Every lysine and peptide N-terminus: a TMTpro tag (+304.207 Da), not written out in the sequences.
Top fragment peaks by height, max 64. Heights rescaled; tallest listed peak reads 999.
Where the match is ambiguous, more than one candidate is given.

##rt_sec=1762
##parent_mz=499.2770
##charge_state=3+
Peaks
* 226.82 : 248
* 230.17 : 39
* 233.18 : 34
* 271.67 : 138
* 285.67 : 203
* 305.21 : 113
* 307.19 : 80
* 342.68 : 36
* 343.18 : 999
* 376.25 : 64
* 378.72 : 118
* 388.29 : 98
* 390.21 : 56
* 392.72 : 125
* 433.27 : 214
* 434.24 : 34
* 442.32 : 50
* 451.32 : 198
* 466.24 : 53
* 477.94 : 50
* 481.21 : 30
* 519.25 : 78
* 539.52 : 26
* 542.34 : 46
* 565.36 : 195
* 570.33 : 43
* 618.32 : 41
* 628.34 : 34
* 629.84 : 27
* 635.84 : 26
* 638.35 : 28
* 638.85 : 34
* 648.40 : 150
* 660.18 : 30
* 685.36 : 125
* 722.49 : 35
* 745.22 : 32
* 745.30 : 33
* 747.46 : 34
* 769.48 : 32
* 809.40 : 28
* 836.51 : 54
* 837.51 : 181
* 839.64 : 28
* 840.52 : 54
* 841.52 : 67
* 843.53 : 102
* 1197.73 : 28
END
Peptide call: AGHDVM[Oxidation]NK, probability 99%
Modified residues: oxidation on M6
Formula: C51[13C]14H108N14[15N]4O19S
Monoisotopic mass: 1494.8110 Da
Intensity explained: 57%
Bonds covered: 7 of 7
Order taken from the database: none
Peak labels: b4^2 = 343.18; b2 = 433.27; b3^2 = 285.67; y1 = 451.32; y2 = 565.36; y3-64 = 648.40; b4 = 685.36; b5^2 = 392.72; cleaved tag = 305.21; b1 = 376.25; b6^2 = 466.24; parent-64^3 = 477.94; a3 = 542.34; b3 = 570.33; y4-64 = 747.46

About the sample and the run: Species of origin: Bdellovibrio bacteriovorus HD100. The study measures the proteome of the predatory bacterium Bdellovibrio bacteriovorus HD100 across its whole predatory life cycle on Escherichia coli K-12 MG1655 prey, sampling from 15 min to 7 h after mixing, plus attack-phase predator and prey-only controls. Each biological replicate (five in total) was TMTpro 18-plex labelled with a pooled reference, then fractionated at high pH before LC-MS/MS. Recorded for this sample: strain: HD100 and K-12 MG1655; material: cell pellet; genotype: wild type; medium: Ca/HEPES buffer. Proteolysis was carried out with trypsin. Spectrometer: Orbitrap Fusion Lumos.